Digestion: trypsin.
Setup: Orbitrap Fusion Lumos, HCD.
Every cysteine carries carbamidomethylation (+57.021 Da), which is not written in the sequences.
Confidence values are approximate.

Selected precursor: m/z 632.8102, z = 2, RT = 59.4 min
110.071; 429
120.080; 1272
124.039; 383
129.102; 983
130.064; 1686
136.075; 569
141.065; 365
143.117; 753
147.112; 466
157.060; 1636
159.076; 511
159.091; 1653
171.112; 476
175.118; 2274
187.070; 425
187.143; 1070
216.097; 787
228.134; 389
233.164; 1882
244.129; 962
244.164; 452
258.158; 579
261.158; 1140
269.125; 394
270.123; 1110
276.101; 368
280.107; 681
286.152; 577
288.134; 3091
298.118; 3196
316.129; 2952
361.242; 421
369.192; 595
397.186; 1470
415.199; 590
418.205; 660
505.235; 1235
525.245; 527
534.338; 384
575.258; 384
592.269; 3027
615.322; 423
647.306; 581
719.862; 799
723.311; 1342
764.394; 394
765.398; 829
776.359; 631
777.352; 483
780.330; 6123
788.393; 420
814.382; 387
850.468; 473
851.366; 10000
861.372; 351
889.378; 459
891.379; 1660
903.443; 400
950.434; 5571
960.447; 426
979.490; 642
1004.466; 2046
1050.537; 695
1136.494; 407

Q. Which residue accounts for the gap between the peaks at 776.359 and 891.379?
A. The spacing comes out at 115.020. That corresponds to aspartate (D), residue mass 115.027.

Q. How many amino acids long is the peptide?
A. Number of residues: 10.

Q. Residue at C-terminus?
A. That is arginine (R).

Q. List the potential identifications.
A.
  FLLDENETQR: 99%

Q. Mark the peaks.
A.
- immonium F, 120.080
- y1+, 175.118
- a2+, 233.164
- b2+, 261.158
- y2-NH3+, 286.152
- y5+, 647.306
- y6+, 776.359
- y7+, 891.379
- y8+, 1004.466